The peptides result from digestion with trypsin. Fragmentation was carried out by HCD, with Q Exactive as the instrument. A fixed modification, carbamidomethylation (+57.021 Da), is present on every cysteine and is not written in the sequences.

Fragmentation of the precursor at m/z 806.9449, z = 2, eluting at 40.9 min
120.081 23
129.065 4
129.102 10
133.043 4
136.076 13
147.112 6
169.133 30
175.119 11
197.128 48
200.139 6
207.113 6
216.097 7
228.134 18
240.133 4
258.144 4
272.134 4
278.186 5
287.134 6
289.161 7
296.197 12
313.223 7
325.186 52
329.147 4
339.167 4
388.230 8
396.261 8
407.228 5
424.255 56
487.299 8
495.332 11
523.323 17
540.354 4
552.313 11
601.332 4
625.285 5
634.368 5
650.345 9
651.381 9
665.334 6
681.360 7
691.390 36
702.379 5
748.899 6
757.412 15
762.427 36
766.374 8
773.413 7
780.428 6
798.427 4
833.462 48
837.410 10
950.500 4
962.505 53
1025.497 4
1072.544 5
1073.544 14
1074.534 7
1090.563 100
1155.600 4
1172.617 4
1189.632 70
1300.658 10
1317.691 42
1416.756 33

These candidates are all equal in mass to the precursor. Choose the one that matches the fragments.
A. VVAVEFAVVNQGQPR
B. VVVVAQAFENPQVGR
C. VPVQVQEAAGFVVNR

Answer: C (VPVQVQEAAGFVVNR). Matches among the b and y ions: 3 for A, 2 for B and 20 for C.

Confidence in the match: high, 99%
Fragment ions: 1090.563 is y10; 1189.632 is y11; 424.255 is b4; 962.505 is y9; 325.186 is int PVQ; 197.128 is b2; 833.462 is y8; 1317.691 is y12; 691.390 is y6; 762.427 is y7; 1416.756 is y13; 169.133 is a2; 120.081 is F immonium; 228.134 is int VQ; 523.323 is b5; 757.412 is y14++; 1073.544 is y10-NH3; 296.197 is b3; 495.332 is a5; 175.119 is y1; 552.313 is int PVQVQ; 1300.658 is y12-NH3; 651.381 is b6; 650.345 is y12-H2O++; 487.299 is y4; 388.230 is y3; 396.261 is a4; 289.161 is y2; 681.360 is int PVQVQE; 780.428 is b7; 200.139 is int VQ-CO; 748.899 is y14-NH3++; 278.186 is b3-H2O; 634.368 is y5; 407.228 is b4-NH3; 1072.544 is y10-H2O; 329.147 is int QEA; 1172.617 is y11-NH3; 129.065 is int AG; 272.134 is y2-NH3; 798.427 is prec-NH3++